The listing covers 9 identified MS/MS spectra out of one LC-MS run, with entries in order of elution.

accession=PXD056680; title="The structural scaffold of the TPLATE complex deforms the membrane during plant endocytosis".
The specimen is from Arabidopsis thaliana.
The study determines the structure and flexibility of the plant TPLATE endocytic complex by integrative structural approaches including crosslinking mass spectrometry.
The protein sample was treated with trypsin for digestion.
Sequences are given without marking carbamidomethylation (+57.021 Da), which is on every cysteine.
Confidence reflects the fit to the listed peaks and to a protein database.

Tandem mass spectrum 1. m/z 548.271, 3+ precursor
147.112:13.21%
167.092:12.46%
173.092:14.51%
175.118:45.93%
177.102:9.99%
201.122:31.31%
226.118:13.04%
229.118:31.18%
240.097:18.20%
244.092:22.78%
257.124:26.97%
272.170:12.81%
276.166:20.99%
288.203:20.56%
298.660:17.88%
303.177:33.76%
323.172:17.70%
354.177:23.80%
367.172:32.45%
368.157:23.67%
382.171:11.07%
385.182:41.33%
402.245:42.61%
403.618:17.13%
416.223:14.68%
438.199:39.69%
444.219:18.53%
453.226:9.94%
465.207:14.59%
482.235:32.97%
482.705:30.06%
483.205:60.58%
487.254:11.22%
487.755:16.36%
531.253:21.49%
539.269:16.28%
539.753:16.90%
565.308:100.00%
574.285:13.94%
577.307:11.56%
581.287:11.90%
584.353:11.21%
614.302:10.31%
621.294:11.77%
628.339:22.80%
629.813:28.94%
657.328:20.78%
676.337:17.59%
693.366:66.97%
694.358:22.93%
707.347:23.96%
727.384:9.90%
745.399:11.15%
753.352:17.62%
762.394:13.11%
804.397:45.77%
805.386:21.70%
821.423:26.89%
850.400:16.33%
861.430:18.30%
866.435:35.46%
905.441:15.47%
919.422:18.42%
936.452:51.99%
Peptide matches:
  QQQPPQDQQYVQR, 99%
Fragment assignments: 175.118 (y1), 226.118 (int(QP)), 240.097 (b2-NH3), 244.092 (int(QD)), 257.124 (b2), 303.177 (y2), 323.172 (int(QPP)), 354.177 (int(QQP)), 367.172 (b3-H2O), 368.157 (b3-NH3), 385.182 (b3), 402.245 (y3), 438.199 (int(PPQD)), 465.207 (b4-NH3), 482.235 (b4), 565.308 (y4), 581.287 (y9²⁺), 621.294 (y10-NH3²⁺), 629.813 (y10²⁺), 676.337 (y5-NH3), 693.366 (y5), 707.347 (b6), 804.397 (y6-NH3), 821.423 (y6), 919.422 (y7-NH3), 936.452 (y7)

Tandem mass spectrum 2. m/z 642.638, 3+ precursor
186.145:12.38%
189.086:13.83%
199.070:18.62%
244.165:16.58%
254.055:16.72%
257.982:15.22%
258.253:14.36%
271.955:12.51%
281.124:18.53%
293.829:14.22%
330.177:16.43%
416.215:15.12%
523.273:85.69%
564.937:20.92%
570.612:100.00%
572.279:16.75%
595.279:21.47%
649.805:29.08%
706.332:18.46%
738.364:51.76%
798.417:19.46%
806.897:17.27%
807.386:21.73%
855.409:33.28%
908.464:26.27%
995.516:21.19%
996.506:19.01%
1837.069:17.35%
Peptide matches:
  ESPSNLDSTSGISQPHNR, 90%
Fragment assignments: 189.086 (a2), 199.070 (b2-H2O), 523.273 (y4), 570.612 (y16³⁺), 649.805 (y12²⁺), 738.364 (y6), 806.897 (y15²⁺), 855.409 (y16²⁺), 908.464 (y8), 995.516 (y9)

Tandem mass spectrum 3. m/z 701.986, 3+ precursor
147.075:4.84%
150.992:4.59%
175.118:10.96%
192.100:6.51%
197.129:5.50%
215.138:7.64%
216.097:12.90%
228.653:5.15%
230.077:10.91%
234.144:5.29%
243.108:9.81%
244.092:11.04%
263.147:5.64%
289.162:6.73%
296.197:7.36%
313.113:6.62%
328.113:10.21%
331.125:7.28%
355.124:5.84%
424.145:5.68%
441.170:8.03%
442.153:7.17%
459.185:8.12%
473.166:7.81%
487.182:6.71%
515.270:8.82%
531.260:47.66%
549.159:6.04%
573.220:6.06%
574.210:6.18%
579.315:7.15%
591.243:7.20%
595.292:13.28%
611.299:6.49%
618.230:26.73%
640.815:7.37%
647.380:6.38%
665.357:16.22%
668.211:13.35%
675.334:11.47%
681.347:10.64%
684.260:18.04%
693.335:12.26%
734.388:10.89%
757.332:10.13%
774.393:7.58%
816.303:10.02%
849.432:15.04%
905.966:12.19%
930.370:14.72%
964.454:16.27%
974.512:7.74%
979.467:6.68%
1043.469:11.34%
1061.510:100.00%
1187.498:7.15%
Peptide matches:
  NDDQSQQNLPDDSASIAASK, 90%
Fragment assignments: 230.077 (b2), 234.144 (y2), 313.113 (int(DQS-H2O)), 328.113 (int(PDD)), 331.125 (int(DQS)), 459.185 (int(DQSQ)), 473.166 (b4), 531.260 (y11²⁺), 647.380 (y7), 816.303 (b7), 849.432 (y9), 930.370 (b8), 964.454 (y10), 1061.510 (y11)

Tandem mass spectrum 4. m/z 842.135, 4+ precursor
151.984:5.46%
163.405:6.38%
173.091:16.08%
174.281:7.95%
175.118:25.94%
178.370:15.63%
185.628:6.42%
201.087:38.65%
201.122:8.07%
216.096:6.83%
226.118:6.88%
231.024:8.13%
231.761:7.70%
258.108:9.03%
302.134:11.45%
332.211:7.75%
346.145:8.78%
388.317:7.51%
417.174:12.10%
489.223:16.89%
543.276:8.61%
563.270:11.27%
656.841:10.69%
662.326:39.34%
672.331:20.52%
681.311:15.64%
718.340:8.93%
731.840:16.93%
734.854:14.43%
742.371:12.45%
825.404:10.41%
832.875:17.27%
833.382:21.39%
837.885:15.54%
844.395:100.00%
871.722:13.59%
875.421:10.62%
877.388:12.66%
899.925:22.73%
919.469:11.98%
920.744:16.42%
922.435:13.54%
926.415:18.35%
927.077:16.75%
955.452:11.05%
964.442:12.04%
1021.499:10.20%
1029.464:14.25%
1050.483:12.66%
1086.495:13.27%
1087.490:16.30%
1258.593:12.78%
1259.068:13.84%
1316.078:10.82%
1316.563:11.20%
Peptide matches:
  AETSSLFNSEQNNQQPQTHSSMEKPQFDR, 90%
Fragment assignments: 173.091 (a2), 175.118 (y1), 201.087 (b2), 201.122 (int(SL)), 226.118 (int(QP)), 258.108 (int(EQ)), 302.134 (b3), 563.270 (y14³⁺), 662.326 (y5), 681.311 (y11²⁺), 718.340 (b7-H2O), 731.840 (y12²⁺), 844.395 (y14²⁺), 877.388 (y22³⁺), 919.469 (y7), 926.415 (y23³⁺), 1086.495 (y18²⁺)

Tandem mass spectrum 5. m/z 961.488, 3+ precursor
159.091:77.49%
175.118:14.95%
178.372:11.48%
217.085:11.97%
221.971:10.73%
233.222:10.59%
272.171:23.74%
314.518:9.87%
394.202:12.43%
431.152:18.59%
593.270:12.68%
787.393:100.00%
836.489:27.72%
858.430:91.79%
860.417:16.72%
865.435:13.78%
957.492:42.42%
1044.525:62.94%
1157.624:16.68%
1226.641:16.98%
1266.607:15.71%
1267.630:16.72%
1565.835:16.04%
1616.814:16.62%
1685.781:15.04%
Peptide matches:
  DEWPSIEKPLAPSTSSLSVAPAESEVR, 90%
Fragment assignments: 159.091 (imm. W), 175.118 (y1), 217.085 (a2), 394.202 (y7²⁺), 431.152 (b3), 787.393 (y7), 858.430 (y8), 957.492 (y9), 1044.525 (y10), 1157.624 (y11), 1226.641 (y24²⁺), 1616.814 (y16)

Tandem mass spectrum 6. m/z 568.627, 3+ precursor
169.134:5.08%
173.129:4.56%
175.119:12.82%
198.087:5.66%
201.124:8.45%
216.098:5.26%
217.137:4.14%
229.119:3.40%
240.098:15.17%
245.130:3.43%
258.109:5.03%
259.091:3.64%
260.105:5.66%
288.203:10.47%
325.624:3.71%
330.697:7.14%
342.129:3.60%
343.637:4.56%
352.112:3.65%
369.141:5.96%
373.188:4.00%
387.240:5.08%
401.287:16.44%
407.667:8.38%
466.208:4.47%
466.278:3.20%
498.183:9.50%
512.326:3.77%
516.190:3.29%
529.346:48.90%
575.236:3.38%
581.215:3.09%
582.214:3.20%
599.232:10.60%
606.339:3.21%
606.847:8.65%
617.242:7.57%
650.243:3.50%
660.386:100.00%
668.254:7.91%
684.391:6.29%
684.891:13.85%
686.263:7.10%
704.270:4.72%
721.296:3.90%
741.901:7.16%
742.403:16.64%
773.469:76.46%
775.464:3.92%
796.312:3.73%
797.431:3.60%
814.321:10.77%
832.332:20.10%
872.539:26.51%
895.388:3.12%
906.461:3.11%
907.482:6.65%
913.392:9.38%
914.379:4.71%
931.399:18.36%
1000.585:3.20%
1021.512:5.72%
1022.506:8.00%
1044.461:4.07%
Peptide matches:
  EQEETSQVLMQILR, 99%
Fragment assignments: 175.119 (y1), 198.087 (int(SQ-H2O)), 216.098 (int(SQ)), 217.137 (int(LM-CO)), 240.098 (b2-H2O), 245.130 (int(LM)), 258.109 (b2), 259.091 (int(EE)), 260.105 (int(MQ)), 288.203 (y2), 330.697 (y5²⁺), 369.141 (b3-H2O), 373.188 (int(LMQ)), 387.240 (y6²⁺), 401.287 (y3), 498.183 (b4-H2O), 516.190 (b4), 529.346 (y4), 599.232 (b5-H2O), 617.242 (b5), 660.386 (y5), 686.263 (b6-H2O), 704.270 (b6), 773.469 (y6), 814.321 (b7-H2O), 832.332 (b7), 872.539 (y7), 913.392 (b8-H2O), 914.379 (b8-NH3), 931.399 (b8)

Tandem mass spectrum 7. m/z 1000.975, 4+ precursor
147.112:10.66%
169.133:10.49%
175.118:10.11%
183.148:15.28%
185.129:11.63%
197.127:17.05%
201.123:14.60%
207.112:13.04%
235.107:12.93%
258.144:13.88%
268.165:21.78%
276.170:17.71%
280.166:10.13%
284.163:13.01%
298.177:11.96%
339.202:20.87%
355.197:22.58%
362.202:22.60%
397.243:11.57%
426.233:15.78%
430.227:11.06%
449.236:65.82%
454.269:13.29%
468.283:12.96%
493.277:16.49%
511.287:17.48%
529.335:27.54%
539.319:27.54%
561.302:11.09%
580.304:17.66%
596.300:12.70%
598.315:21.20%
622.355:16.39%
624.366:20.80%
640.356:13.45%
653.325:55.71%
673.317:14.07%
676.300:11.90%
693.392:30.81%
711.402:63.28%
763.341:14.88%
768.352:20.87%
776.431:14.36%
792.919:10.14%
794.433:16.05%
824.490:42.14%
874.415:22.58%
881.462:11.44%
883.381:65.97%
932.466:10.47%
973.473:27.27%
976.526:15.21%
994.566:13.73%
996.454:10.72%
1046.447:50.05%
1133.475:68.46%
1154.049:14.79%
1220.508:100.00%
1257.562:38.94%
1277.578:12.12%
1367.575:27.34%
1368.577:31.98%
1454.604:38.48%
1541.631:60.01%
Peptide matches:
  ISPVAATAISTIQSM[Oxidation]PLSGFGNSNVSSFSSYDDGFSSQK, 99%
Fragment assignments: 147.112 (y1), 169.133 (int(PV-CO)), 185.129 (int(AI)), 197.127 (int(PV)), 201.123 (b2), 207.112 (int(SF-CO)), 235.107 (int(SF)), 258.144 (y2-NH3), 268.165 (int(PVA)), 280.166 (b3-H2O), 298.177 (b3), 339.202 (int(PVAA)), 355.197 (int(SPVA)), 362.202 (y3), 397.243 (b4), 430.227 (int(STIQ)), 449.236 (y4), 468.283 (b5), 511.287 (int(PVAATA)), 539.319 (b6), 596.300 (y5), 622.355 (b7-H2O), 653.325 (y6), 693.392 (b8-H2O), 711.402 (b8), 768.352 (y7), 824.490 (b9), 883.381 (y8), 994.566 (b11-H2O), 1046.447 (y9), 1133.475 (y10), 1220.508 (y11), 1257.562 (y24²⁺), 1367.575 (y12), 1368.577 (y12 13C), 1454.604 (y13), 1541.631 (y14)

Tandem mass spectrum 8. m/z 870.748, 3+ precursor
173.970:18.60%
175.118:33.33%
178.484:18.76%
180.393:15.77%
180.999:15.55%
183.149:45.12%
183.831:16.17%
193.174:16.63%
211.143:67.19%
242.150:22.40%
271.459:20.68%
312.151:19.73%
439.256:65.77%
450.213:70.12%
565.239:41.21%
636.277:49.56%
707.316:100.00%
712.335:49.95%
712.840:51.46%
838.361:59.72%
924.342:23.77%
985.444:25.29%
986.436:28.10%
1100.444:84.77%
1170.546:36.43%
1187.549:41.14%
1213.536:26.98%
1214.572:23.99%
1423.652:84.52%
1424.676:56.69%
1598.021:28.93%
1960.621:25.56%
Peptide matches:
  GAESTDATLNAGVPLIDFMAADSGMR, 90%
Fragment assignments: 175.118 (y1), 183.149 (int(PL-CO)), 211.143 (int(PL)), 439.256 (int(PLID)), 450.213 (y4), 565.239 (y5), 636.277 (y6), 707.316 (y7), 712.335 (y13²⁺), 712.840 (y13²⁺ 13C), 838.361 (y8), 1100.444 (y10), 1170.546 (b13-NH3), 1187.549 (b13), 1213.536 (y11), 1423.652 (y13)

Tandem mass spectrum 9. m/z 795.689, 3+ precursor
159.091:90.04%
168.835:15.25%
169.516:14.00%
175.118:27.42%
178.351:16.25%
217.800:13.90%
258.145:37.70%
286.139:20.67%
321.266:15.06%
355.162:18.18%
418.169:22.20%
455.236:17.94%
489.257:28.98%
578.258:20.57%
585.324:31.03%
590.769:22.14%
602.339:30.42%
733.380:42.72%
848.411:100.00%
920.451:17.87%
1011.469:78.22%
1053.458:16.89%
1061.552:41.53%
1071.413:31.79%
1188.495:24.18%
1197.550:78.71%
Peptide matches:
  TPNEWDNMTVWYDMLQWR, 90%
Fragment assignments: 159.091 (imm. W), 175.118 (y1), 489.257 (y3), 590.769 (y8-NH3²⁺), 602.339 (y4), 733.380 (y5), 848.411 (y6), 1011.469 (y7), 1071.413 (b9-H2O), 1188.495 (b10), 1197.550 (y8)